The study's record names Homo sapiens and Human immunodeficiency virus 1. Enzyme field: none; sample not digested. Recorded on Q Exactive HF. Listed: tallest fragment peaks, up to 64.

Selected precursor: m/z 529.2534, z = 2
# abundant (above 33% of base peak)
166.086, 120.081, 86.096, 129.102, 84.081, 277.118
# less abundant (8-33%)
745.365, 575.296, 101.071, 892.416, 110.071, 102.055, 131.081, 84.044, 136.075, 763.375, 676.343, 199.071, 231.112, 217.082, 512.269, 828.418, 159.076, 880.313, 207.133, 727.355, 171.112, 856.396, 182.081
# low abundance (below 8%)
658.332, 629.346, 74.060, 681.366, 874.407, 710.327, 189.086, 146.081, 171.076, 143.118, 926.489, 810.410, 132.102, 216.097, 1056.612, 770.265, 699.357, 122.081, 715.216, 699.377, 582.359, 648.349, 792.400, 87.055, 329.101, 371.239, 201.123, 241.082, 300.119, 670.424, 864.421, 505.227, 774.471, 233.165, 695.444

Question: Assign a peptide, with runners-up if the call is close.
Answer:
#1 SARLM(+15.99)TSEF, confident

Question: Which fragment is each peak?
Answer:
166.086: y1
120.081: immonium F
86.096: immonium L/I
277.118: y2-H2O
745.365: b7-H2O
575.296: b5
892.416: b8
102.055: immonium E
131.081: a2
84.044: immonium E-H2O
763.375: b7
676.343: b6
199.071: int(SE-H2O)
217.082: int(SE)
828.418: b8-CH4SO
159.076: b2
658.332: b6-H2O
74.060: immonium T
874.407: b8-H2O
189.086: int(TS)
171.076: int(TS-H2O)
699.377: b7-CH4SO
648.349: a6
864.421: a8